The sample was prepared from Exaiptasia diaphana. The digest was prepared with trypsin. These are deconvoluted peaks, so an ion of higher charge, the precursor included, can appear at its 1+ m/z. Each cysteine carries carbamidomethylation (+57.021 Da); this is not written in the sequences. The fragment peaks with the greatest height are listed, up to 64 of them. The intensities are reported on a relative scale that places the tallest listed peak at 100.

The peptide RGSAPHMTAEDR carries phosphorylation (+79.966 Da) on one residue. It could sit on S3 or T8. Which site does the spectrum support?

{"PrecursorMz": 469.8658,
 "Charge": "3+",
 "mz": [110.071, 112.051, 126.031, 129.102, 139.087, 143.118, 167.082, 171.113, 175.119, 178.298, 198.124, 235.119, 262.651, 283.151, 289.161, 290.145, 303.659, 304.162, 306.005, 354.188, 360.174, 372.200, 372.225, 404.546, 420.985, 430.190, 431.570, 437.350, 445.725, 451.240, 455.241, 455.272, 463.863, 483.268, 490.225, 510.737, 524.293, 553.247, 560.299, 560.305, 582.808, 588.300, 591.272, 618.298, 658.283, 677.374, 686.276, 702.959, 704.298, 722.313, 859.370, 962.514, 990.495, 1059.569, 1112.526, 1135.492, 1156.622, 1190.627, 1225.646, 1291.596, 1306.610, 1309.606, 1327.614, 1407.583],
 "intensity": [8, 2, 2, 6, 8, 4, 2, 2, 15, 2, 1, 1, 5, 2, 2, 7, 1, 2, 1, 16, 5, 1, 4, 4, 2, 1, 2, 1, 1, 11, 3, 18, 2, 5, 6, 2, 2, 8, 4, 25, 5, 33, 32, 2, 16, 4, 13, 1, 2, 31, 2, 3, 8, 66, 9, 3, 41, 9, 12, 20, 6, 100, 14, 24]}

y5 at 591.272, b6 at 686.276 and y6 at 722.313 will fit S3 but will not fit T8. The site is S3, and the peptide is written RGS[Phospho]APHMTAEDR.

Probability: 99%
Explained peaks: 110.071 imm. H, 175.119 y1, 283.151 b3-H3PO4, 290.145 y2, 354.188 b4-H3PO4, 360.174 b7-H3PO4++, 430.190 y7++, 451.240 b5-H3PO4, 463.863 p-H2O+++, 490.225 y4, 510.737 b10-H3PO4++, 588.300 b6-H3PO4, 591.272 y5, 658.283 a6, 686.276 b6, 704.298 y6-H2O, 722.313 y6, 859.370 y7, 1135.492 b11-H3PO4, 1407.583 p